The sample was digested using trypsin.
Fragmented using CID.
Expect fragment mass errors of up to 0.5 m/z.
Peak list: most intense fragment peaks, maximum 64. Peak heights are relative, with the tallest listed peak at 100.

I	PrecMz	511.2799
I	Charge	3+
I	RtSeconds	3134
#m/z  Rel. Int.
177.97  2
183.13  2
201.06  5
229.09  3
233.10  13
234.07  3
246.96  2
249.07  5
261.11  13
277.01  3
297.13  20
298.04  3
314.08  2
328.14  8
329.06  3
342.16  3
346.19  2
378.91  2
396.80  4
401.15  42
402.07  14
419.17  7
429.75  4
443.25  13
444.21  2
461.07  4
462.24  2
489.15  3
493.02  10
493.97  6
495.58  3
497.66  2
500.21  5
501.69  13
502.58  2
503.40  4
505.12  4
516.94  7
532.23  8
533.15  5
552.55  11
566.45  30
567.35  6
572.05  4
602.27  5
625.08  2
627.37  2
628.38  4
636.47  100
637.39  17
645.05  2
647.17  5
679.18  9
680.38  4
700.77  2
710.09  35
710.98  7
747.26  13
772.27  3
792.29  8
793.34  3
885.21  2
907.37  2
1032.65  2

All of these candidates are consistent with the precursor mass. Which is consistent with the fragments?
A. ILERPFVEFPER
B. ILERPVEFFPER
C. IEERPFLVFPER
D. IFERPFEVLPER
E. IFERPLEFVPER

E. The matched b and y ions number 8 for A, 8 for B, 14 for C, 9 for D and 16 for E.

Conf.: secure
Explained peaks:
* 233.10 = a2
* 261.11 = b2
* 378.91 = b6++
* 401.15 = y3
* 402.07 = y3 iso1
* 443.25 = b7++
* 500.21 = y4
* 516.94 = b8++
* 566.45 = b9++
* 636.47 = y10++
* 647.17 = y5
* 679.18 = b11++
* 710.09 = y11++
* 1032.65 = b8